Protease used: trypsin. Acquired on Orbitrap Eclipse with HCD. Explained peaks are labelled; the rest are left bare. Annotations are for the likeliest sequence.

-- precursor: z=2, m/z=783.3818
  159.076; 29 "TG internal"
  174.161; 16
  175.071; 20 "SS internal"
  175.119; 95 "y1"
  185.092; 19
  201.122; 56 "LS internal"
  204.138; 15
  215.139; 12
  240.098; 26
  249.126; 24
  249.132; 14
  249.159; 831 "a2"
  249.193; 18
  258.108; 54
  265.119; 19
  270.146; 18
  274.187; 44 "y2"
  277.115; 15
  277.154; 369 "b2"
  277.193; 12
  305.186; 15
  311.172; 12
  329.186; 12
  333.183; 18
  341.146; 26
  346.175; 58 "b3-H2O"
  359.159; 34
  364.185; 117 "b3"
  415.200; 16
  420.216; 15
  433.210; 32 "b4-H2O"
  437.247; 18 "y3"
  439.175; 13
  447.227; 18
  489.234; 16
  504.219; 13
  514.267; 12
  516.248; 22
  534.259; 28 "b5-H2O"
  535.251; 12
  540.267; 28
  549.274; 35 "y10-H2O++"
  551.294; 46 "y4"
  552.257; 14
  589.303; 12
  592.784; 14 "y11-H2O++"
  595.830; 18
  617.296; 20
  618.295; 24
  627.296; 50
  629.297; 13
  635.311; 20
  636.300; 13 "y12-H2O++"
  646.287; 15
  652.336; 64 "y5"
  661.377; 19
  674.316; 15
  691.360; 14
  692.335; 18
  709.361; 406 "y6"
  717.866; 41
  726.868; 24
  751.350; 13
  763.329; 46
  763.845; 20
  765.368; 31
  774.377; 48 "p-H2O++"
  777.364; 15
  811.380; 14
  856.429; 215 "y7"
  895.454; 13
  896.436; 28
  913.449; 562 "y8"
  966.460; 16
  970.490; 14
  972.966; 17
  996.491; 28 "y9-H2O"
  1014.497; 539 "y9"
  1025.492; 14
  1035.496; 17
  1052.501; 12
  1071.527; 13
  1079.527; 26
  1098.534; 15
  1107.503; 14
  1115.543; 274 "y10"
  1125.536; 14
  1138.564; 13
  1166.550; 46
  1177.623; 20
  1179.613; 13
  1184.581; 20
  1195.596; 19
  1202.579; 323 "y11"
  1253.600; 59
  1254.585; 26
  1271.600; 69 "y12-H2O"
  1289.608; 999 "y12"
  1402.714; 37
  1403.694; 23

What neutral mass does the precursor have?
Computed: 1564.749 Da. Method: (m/z − 1.00728) × 2.

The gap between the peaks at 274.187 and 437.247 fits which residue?
The observed gap, 163.060, agrees with the residue mass of tyrosine (Y), 163.063.

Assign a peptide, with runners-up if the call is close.
YLSSTTGFGTNYVR - 0.99

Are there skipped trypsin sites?
None were missed.